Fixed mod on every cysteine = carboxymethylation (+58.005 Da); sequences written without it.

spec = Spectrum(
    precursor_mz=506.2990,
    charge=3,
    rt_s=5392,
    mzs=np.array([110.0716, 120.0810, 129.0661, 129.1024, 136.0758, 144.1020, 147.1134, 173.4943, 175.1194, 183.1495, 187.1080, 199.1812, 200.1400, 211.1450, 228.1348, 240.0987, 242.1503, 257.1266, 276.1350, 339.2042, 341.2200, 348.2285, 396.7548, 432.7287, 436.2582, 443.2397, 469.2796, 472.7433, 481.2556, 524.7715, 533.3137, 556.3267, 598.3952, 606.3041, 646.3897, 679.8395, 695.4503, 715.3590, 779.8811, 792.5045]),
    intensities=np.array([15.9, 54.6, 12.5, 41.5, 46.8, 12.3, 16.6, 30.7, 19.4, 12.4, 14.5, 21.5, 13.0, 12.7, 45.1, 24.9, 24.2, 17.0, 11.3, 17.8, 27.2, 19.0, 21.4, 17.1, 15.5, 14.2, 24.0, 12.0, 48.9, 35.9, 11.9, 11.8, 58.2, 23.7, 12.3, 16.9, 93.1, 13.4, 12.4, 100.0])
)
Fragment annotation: y1-H2O+ at 129.10, y1+ at 147.11, a2+ at 200.14, b2+ at 228.13, PLQ internal at 339.20, b3+ at 341.22, y6++ at 348.23, y7++ at 396.75, PPLQ internal at 436.26, b4+ at 469.28, PPPLQ internal at 533.31, y5+ at 598.40, y6+ at 695.45, y7+ at 792.50
Best match: INLQQQPPPLQIK
How sure: very high, 99%
Monoisotopic mass: 1515.8773 Da
Error: -1.4 ppm
Share of listed intensity explained: 48%
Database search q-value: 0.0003
Protein match: TOX high mobility group box family member 4 (TOX4, O94842)
Position in protein: 482-494
Taxon: Homo sapiens
Neutral mass: 1515.875 Da
Order taken from the database: I1-N2, P9-I12

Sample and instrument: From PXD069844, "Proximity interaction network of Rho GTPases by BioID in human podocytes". This sample is of Homo sapiens origin. Doxycycline-induced BirA-Rho GTPase, 50 uM biotin 16 h, RIPA lysis, streptavidin pulldown, gel stacking band, trypsin digestion, nanoLC 3 h gradient, Orbitrap Fusion HCD, Mascot search. Sample details: material: immortalized podocytes, streptavidin pulldown; treatment: BioID bait Cdc42; genotype: wild type. enzyme=trypsin. Instrument | Orbitrap Fusion.